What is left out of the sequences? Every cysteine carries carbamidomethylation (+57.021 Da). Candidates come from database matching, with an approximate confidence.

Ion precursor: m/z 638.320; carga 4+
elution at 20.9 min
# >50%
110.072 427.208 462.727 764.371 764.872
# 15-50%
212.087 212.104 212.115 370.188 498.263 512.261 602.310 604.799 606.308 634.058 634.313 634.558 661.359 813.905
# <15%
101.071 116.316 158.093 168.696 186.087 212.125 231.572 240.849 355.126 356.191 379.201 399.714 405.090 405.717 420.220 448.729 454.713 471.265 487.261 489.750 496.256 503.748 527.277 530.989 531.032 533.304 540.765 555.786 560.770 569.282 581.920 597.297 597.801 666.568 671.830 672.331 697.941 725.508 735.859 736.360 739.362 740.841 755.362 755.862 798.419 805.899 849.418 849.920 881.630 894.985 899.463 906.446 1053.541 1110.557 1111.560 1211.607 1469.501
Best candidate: RNISMHNAVGGAMTGPGTHQLSSAR (99%)
Modifications: none; Formula: C103H172N38O34S2; Backbone bonds with an ion: 17 of 24; Protein match: Cyclic AMP-responsive element-binding protein 5 (CREB5, Q02930); Taxon: Homo sapiens; Neutral mass: 2549.251 Da
Explained peaks: 101.07 imm. Q, 110.07 imm. H, 158.09 y1-17, 186.09 NA internal, 212.10 GPG internal, 370.19 b6(2+), 399.71 y7(2+), 420.22 y4, 427.21 b7(2+), 462.73 b8(2+), 471.27 b4, 503.75 b9-17(2+), 512.26 b9(2+), 527.28 y10(2+), 533.30 y5, 540.77 b10(2+), 555.79 y11(2+), 560.77 b11-17(2+), 569.28 b11(2+), 597.30 y12-18(2+), 597.80 y12-17(2+), 602.31 b5, 604.80 b12(2+), 606.31 y12(2+), 634.06 parent-17(4+), 634.31 parent-17(4+)+i, 661.36 y6, 671.83 y13(2+), 672.33 y13(2+)+i, 735.86 y15(2+), 739.36 b6, 740.84 b15-17(2+), 755.36 y16-18(2+), 755.86 y16-17(2+), 764.37 y16(2+), 764.87 y16(2+)+i, 798.42 y7, 813.91 y17(2+), 849.42 y18(2+), 849.92 y18(2+)+i, 899.46 y8, 906.45 y19(2+), 1053.54 y10, 1110.56 y11, 1111.56 y11+i, 1211.61 y12

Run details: This one is from Homo sapiens. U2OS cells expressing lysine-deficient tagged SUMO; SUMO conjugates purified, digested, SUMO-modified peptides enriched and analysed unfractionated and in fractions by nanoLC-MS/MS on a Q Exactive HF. The sample: strain: U2OS; material: cells; method: Q Exactive HF; fraction: F6. Proteolysis was carried out with trypsin. Fragmentation was carried out by HCD.